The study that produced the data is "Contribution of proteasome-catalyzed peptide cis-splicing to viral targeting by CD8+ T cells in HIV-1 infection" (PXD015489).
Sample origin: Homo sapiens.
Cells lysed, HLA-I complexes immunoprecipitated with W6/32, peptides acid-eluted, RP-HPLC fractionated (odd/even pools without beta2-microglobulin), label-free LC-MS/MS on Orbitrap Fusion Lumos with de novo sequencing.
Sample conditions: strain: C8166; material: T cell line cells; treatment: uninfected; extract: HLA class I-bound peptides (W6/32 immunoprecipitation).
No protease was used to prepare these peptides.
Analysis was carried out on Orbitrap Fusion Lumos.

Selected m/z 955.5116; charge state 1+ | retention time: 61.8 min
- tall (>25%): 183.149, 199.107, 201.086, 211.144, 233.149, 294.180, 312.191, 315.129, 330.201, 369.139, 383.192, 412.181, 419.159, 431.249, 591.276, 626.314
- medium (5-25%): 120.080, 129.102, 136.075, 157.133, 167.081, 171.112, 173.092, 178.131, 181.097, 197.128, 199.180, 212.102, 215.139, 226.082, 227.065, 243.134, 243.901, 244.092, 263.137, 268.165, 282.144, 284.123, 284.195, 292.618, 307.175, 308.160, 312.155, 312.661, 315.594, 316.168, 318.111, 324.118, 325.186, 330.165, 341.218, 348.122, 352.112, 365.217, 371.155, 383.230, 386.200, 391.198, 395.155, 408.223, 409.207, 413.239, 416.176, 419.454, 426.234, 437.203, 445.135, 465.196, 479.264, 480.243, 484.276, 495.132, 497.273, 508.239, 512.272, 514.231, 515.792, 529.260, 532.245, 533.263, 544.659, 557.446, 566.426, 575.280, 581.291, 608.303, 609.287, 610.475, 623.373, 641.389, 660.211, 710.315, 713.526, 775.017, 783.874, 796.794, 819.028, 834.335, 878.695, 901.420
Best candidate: AENPLTPTL
Conf.: secure, 99%
Not ruled out: none
Elemental formula: C42H70N10O15
Theoretical neutral mass: 954.5022 Da
Intensity explained: 37%
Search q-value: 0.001
Residues the ladder does not order: A1-E2, T8-L9
Peak labels: 173.092 is a2+, 201.086 is b2+, 215.139 is y2-H2O+, 233.149 is y2+, 312.191 is y3-H2O+, 315.129 is b3+, 325.186 is internal-NPL, 330.201 is y3+, 395.155 is b4-NH3+, 412.181 is b4+, 413.239 is y4-H2O+, 426.234 is internal-NPLT, 431.249 is y4+, 508.239 is b5-NH3+, 608.303 is b6-H2O+, 609.287 is b6-NH3+, 623.373 is y6-H2O+, 626.314 is b6+, 641.389 is y6+